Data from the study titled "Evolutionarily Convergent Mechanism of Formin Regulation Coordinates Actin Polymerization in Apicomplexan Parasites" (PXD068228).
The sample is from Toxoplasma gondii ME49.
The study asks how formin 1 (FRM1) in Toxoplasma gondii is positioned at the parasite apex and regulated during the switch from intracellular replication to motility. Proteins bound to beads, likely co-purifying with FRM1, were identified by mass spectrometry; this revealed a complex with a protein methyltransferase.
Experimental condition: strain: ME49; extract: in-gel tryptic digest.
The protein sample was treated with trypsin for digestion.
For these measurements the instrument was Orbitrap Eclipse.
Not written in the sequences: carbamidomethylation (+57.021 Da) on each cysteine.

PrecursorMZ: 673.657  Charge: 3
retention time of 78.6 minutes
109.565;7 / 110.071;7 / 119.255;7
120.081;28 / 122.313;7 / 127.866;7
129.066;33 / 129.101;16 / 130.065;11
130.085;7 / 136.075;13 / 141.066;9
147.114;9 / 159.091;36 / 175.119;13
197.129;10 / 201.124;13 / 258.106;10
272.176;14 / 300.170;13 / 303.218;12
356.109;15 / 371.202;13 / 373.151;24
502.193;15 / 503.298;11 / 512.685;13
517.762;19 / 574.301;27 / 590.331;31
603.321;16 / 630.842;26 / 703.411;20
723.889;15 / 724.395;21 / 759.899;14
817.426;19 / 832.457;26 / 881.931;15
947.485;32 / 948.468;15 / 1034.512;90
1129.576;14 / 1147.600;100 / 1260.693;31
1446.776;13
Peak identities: y10 1147.600; y9 1034.512; imm. W 159.091; b2 129.066; y8 947.485; y11 1260.693; y5 590.331; y10²⁺ 574.301; y11²⁺ 630.842; y7 832.457; int DAW 373.151; y12²⁺ iso1 724.395; y6 703.411; y9²⁺ 517.762; int EDAW 502.193; y12²⁺ 723.889; y10-H2O 1129.576; y1 175.119; int LS 201.124; y12 1446.776; y2 303.218; y4 503.298; b3 258.106
Possible identities:
  GAEEDAWILSDELSAEKR, probability 0.90
Modifications: none | Chemical formula: C86H135N23O33 | Matched intensity: 69% | Bond coverage: 13 of 17 | Source protein: WD domain, G-beta repeat-containing protein (TGME49_248290, S8G9M5) | Position in protein: 3115-3132 | Species: Toxoplasma gondii